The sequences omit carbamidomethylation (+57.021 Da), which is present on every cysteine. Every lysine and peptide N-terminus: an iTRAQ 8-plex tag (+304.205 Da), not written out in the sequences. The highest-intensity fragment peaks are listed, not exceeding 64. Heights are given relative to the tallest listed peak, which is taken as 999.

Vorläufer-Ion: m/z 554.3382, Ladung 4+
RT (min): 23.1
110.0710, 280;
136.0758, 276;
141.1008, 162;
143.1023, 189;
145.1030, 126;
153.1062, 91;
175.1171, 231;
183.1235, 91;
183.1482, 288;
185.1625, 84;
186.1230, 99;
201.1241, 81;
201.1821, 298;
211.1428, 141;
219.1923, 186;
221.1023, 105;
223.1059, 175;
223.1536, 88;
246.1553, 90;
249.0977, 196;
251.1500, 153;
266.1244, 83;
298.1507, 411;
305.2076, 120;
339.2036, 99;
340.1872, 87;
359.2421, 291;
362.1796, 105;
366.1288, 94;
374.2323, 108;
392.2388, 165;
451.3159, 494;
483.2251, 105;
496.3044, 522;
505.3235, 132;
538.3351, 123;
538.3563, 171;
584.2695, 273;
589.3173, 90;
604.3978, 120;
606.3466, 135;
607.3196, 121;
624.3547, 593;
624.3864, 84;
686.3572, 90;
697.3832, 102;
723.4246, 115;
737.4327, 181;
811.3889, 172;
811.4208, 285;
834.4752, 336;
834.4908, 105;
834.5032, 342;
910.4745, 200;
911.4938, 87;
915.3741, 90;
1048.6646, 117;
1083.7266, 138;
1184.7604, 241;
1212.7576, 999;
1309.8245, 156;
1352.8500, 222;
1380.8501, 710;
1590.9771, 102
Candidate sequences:
1) SIVLRPLEPAPIQHLAR | 0.99
Modifications: only the fixed ones | Molecular formula: C94[13C]7H172N29[15N]O25 | Calculated monoisotopic mass: 2213.3315 Da | Error: -3.5 ppm | Matched intensity: 44% | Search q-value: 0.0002 | Neutral mass: 2213.324 Da | Order not fixed by the main ion series: L4-L7
Interpreted peaks: 175.1171: y1; 246.1553: y2; 359.2421: y3; 496.3044: y4; 624.3547: y5; 737.4327: y6; 834.4908: y7; 392.2388: b1; 505.3235: b2; 604.3978: b3; 1083.7266: b7; 1212.7576: b8; 1309.8245: b9; 1380.8501: b10; 1590.9771: b12; 607.3196: y5-NH3; 1184.7604: a8; 1352.8500: a10; 339.2036: int PIQ; 340.1872: int PLE; 110.0710: immonium H

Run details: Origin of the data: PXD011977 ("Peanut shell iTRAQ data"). Species of origin: Arachis hypogaea. Sample conditions: run type: fraction series; material: shell; extract: high-pH reversed-phase peptide fraction; itraq channels: mixed treatment conditions. The proteins had been digested by trypsin. MS/MS acquired on TripleTOF 5600.